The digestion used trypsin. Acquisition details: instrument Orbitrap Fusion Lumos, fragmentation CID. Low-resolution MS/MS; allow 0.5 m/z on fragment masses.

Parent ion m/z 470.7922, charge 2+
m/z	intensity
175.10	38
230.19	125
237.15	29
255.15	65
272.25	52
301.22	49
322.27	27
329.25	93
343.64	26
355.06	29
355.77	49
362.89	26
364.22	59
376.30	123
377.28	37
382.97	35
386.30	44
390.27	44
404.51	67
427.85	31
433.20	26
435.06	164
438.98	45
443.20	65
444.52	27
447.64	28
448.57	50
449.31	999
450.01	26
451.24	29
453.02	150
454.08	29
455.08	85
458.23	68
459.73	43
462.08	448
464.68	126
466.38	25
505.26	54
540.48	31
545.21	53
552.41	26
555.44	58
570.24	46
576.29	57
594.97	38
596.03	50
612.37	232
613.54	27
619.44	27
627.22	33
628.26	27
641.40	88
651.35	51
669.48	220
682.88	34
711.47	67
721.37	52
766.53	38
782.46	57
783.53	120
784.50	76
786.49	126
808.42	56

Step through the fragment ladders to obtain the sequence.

For precursor m/z 470.7922 and charge 2+: neutral mass 939.570 Da.

y-ion ladder, read starting at the C-terminus, from H2O plus a proton (19.018):
y1 175.10: +156.08 = R
y2 272.25: +97.15 = P
y 458.23: +185.98 = maybe W, or A + D, or E + G, or S + V; order not shown
y 555.44: +97.21 = P
y 612.37: +56.93 = G
Subtracting the last y ion from MH+: 328.21 = V with the terminal +229.16

We read the b series from the N-terminus, starting from a proton (1.007):
b1 329.25: +328.24 = V with the terminal +229.16
b2 386.30: +57.05 = G
b 669.48: +283.18 = maybe P + W; order not shown
b 766.53: +97.05 = P
From the end of the b ladder to the whole peptide (MH+, less water): 156.04 = R

That gives [TMT6plex]-VGP{185.98}PR; these steps do not settle the rest.

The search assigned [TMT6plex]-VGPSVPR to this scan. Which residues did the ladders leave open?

SV weighs 186.100, for the gap of 185.98.
Whole peptide: calculated 939.570 Da, measured 939.570.

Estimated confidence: secure
What each peak is:
175.10  y1+
255.15  y2-NH3+
272.25  y2+
301.22  a1+
329.25  b1+
386.30  b2+
458.23  y4+
462.08  precursor-H2O++
552.41  b4-H2O+
555.44  y5+
612.37  y6+
613.54  y6+ isotope
641.40  a5+
651.35  b5-H2O+
669.48  b5+
766.53  b6+